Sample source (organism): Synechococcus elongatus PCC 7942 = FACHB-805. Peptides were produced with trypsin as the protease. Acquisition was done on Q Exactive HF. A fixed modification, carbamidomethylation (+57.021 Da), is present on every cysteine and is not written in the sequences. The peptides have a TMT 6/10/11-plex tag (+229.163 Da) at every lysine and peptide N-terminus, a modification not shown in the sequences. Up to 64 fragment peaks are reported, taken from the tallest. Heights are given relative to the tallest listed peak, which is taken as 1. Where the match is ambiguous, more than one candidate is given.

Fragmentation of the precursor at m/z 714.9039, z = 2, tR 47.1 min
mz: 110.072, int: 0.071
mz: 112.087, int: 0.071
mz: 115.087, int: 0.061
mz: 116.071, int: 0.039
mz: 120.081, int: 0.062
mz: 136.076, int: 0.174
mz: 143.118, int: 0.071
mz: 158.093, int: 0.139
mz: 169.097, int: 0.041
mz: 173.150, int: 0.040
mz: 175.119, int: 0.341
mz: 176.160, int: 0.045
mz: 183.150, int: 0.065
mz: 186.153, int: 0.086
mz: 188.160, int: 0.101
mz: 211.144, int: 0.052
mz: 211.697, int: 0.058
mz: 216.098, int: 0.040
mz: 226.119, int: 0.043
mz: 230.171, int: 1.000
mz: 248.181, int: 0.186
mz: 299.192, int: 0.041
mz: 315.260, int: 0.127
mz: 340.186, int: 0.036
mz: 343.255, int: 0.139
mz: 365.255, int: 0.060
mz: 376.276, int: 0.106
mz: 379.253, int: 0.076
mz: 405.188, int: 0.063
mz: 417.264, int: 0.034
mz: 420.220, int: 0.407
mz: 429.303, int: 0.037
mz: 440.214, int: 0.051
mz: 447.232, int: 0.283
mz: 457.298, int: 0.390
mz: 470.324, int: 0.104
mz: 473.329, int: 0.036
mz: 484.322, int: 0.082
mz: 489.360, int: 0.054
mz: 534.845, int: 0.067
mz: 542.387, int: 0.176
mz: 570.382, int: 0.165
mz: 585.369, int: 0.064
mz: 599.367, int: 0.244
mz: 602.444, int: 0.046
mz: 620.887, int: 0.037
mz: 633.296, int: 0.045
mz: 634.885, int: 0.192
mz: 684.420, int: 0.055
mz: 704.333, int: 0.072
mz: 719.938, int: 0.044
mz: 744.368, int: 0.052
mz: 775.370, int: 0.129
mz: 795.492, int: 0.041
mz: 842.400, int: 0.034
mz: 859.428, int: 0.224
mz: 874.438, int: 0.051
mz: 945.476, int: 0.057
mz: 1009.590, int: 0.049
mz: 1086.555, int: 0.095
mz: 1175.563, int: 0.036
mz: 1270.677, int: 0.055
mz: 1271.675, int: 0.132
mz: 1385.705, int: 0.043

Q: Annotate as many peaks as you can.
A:
mz,ion
175.119,y1+ +R
420.220,y4+ +SGT
859.428,y9+
1086.555,y11+ +NI
343.255,b1+ +I
457.298,b2+ +N
570.382,b3+ +I
795.492,b6+ +PAG
1009.590,b8+ +VD
158.093,y1-NH3+
744.368,y8-H2O+
842.400,y9-NH3+
315.260,a1+
429.303,a2+
542.387,a3+
226.119,internal PAG
440.214,internal PAGVD
112.087,immonium R-NH3
230.171,whole tag

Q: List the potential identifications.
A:
1) INIPAGVDSGTR [very strong, 99%]

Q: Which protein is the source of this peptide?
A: Chaperone protein DnaJ (dnaJ, Q5N0G1, Synechococcus sp.), residues 222 to 233.